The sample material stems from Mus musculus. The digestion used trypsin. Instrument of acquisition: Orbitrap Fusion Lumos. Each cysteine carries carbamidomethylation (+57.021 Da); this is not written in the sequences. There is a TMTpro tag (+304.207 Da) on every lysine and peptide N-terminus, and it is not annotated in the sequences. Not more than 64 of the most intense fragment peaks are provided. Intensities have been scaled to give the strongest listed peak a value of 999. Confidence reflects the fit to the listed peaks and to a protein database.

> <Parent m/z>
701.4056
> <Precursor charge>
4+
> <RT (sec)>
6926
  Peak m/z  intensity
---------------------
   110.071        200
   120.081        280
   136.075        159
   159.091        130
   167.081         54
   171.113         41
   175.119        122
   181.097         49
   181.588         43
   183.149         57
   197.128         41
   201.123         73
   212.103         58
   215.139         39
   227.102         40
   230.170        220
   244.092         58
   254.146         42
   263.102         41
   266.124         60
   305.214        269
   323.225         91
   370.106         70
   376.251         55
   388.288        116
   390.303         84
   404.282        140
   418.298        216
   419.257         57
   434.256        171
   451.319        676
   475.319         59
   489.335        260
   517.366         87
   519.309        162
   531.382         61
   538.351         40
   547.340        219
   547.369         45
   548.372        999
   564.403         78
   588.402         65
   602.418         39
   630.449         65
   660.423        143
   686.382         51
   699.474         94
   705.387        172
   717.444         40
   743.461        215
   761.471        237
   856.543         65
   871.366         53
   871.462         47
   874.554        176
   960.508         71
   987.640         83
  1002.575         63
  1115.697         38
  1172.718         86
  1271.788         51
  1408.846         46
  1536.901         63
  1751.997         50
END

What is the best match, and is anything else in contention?
* EILTLLQGVHQGTGFQDIPK | 99%

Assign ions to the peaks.
y2+ (548.372), y1+ (451.319), Imm-F (120.081), tag ion (305.214), b4+ (761.471), b2+ (547.340), b4-H2O+ (743.461), Imm-H (110.071), b5+ (874.554), b1+ (434.256), b3+ (660.423), b8+ (1172.718), b6+ (987.640), b5-H2O+ (856.543), b11+ (1536.901), internal HQ (266.124), internal QD (244.092), b9+ (1271.788), b14+ (1751.997), b10+ (1408.846), internal LT-H2O (197.128), internal LT (215.139), b7+ (1115.697)

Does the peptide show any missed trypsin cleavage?
The peptide contains none.

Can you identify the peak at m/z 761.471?
m/z 761.471 = b4+; the first 4 residues (EILT), charge 1+.